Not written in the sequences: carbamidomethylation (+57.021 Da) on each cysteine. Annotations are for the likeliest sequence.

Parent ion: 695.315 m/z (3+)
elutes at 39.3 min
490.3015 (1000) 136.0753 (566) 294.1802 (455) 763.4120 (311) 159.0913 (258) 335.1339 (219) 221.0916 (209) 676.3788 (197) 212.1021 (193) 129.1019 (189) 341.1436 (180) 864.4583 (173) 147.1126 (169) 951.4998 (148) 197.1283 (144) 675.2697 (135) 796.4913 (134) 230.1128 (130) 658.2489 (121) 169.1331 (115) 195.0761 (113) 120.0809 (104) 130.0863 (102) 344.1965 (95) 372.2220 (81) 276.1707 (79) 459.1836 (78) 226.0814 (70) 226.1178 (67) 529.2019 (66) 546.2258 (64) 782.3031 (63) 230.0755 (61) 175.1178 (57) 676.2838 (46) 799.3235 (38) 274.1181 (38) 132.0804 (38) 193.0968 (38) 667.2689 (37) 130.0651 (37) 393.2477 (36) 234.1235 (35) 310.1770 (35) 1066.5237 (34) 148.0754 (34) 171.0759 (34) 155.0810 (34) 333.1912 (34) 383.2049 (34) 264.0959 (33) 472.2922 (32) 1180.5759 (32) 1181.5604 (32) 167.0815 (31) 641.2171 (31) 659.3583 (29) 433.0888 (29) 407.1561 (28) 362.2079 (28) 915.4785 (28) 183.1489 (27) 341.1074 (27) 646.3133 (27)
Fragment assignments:
147.1126 y1
294.1802 y2
393.2477 y3
197.1283 y3++
490.3015 y4
676.3788 y5
763.4120 y6
864.4583 y7
951.4998 y8
1066.5237 y9
221.0916 b2
335.1339 b3
546.2258 b5
675.2697 b6
129.1019 y1-H2O
130.0863 y1-NH3
276.1707 y2-H2O
472.2922 y4-H2O
659.3583 y5-NH3
529.2019 b5-NH3
658.2489 b6-NH3
193.0968 a2
212.1021 int NP
230.0755 int NN[Deamidated]
230.1128 int TQ
274.1181 int SW
341.1436 int PNE
344.1965 int PVF
383.2049 int WPV
459.1836 int TQNN[Deamidated]
120.0809 immonium F
136.0753 immonium Y
159.0913 immonium W
Assignment: YGNPNETQNN[Deamidated]STSWPVFK (prob. 80%); alternatively YGNPNETQN[Deamidated]NSTSWPVFK (prob. 15%)
The doubt is over which residue is modified.
Protein: Cholinesterase (BCHE, P06276) | Residues: 505-522 | Neutral mass: 2082.923 Da

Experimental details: The sample was taken from Homo sapiens. Proteins were cut into peptides with trypsin. Fragment ions were generated by HCD.